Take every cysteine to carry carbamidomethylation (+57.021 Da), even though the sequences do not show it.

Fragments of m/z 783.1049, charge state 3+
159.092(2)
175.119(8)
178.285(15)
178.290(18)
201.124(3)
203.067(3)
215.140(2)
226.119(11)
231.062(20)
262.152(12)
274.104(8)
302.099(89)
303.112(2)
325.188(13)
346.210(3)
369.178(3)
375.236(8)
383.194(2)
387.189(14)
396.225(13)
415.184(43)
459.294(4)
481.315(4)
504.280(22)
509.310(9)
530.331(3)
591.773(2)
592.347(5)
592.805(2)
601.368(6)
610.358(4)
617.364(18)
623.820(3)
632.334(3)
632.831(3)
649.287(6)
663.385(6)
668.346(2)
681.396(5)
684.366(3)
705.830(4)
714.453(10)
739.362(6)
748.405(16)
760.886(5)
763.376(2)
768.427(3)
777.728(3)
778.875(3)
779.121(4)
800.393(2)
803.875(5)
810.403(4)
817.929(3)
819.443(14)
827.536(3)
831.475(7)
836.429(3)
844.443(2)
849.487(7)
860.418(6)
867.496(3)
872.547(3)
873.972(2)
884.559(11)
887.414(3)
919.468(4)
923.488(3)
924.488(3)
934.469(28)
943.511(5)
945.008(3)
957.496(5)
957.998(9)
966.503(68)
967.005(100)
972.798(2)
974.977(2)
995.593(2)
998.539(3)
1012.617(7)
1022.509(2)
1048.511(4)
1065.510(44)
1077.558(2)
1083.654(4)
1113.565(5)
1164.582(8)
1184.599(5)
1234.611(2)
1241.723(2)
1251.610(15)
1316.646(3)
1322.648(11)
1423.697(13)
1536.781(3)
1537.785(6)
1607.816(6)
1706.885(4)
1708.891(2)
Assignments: 346.210 -> y4 | 459.294 -> y5 +L | 530.331 -> y6 +A | 601.368 -> y7 +A | 714.453 -> y8 +L | 827.536 -> y9 +L | 884.559 -> y10 +G | 1012.617 -> y11 +Q | 1083.654 -> y12 +A | 1241.723 -> y14 +SA | 844.443 -> b9 | 943.511 -> b10 +V | 201.124 -> y2-NH3 | 995.593 -> y11-NH3 | 383.194 -> b4-H2O
Best candidate: EGITTLGTAVYSAAQGLLAALAGAK
Certainty: fairly high, 90%
Other possibilities: none close
Mods: none
Monoisotopic mass: 2346.2795 Da
Precursor error: +5.7 ppm
Intensity explained: 7%
Bonds covered: 12 of 24
Source protein: Fructose-6-phosphate aldolase 2 (fsaB, P58424)
Protein's organism: Escherichia coli
Precursor neutral mass: 2346.293 Da
Probable co-eluting peptide: DDAIPQVALTASVMDAMLELSR, 3+, precursor 782.73. Ions: 175.119 -> y1 | 231.062 -> b2 | 262.152 -> y2 | 302.099 -> b3 | 375.236 -> y3 | 415.184 -> b4 | 504.280 -> y4 | 617.364 -> y5 | 739.362 -> b7 | 748.405 -> y6 | 810.403 -> b8 | 819.443 -> y7 | 923.488 -> b9 | 934.469 -> y8 | 1065.510 -> y9 | 1164.582 -> y10 | 1251.610 -> y11 | 1322.648 -> y12 | 1423.697 -> y13 | 1536.781 -> y14 | 1607.816 -> y15 | 1706.885 -> y16

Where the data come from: The sample analysed here came from Escherichia coli. Experimental condition: fraction: peptide SEC fraction 7. Protein cleavage by trypsin. Mass spectrometer Orbitrap Fusion Lumos, fragmentation HCD.